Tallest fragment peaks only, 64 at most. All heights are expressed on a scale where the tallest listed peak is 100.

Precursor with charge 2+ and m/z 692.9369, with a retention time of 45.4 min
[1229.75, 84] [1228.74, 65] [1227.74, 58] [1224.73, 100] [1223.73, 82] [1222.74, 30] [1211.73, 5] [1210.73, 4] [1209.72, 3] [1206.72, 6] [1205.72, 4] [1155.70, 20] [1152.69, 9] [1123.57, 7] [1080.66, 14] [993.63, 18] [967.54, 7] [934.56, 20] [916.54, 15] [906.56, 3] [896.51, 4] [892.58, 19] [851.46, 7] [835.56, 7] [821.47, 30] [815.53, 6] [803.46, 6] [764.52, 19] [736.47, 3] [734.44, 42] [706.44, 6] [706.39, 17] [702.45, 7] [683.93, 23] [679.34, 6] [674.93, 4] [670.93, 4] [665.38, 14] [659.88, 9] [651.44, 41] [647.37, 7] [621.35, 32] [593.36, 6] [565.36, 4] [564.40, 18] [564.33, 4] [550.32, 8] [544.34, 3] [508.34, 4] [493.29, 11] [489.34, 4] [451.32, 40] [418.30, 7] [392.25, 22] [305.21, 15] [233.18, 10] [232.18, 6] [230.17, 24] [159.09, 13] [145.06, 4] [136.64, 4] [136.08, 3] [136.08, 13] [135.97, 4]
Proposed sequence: (tmtpro)-STGALSLK(tmtpro)
Conf.: 99%
Not ruled out: none close
PTMs: a TMTpro tag on the N-terminus and a TMTpro tag on K8
Molecular formula: C49[13C]14H111N11[15N]4O18
Theoretical neutral mass: 1383.8583 Da
Error: +0.7 ppm
Share of listed intensity explained: 37%
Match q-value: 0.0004
Protein's organism: Mus musculus
Cleavage: one end was not made by the enzyme
Order not shown by the fragments: none
Annotation:
| m/z | ion |
|---|---|
| 451.32 | y1 |
| 564.40 | y2 |
| 651.44 | y3 |
| 764.52 | y4 |
| 835.56 | y5 |
| 892.58 | y6 |
| 993.63 | y7 |
| 392.25 | b1 |
| 493.29 | b2 |
| 550.32 | b3 |
| 621.35 | b4 |
| 734.44 | b5 |
| 821.47 | b6 |
| 934.56 | b7 |
| 803.46 | b6-H2O |
| 916.54 | b7-H2O |
| 593.36 | a4 |
| 706.44 | a5 |
| 906.56 | a7 |
| 683.93 | p-H2O++ |
| 305.21 | whole tag |

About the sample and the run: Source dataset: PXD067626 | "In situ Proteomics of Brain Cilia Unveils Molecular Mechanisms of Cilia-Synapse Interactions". Sample: Mus musculus. The sample: extract: streptavidin-enriched biotinylated proteins; fraction: fraction 9. Enzyme used for proteolysis: trypsin. Fragmentation mode: HCD.